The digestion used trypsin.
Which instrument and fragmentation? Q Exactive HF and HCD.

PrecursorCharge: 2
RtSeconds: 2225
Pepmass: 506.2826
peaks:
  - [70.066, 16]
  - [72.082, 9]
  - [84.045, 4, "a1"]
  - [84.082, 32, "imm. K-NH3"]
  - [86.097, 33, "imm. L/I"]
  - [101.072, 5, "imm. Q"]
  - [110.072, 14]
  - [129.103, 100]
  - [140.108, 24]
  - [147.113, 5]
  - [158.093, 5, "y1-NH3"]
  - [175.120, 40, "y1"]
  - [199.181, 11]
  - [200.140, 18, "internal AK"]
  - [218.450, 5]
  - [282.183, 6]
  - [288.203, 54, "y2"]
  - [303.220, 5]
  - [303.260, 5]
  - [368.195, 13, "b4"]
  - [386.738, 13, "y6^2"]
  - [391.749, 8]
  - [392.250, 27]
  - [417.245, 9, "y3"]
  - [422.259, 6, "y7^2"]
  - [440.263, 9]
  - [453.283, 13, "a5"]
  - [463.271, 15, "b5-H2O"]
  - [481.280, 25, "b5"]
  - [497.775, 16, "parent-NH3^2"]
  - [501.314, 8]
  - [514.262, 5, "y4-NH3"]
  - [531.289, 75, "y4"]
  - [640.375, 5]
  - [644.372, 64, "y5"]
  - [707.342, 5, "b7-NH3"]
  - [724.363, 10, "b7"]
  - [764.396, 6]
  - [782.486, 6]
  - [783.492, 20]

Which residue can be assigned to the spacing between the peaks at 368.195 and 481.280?
The residue matching the gap of 113.085 is leucine or isoleucine (L/I), residue mass 113.084.

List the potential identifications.
(pyro)-QGAKINEIR
Conf.: very high

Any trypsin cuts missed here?
1 missed, following K4.

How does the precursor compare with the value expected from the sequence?
The deviation from the calculated m/z of 506.2827 is -0.2 ppm.

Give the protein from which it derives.
Poly(rC)-binding protein 2 (PCBP2, Q15366), residues 306 to 314.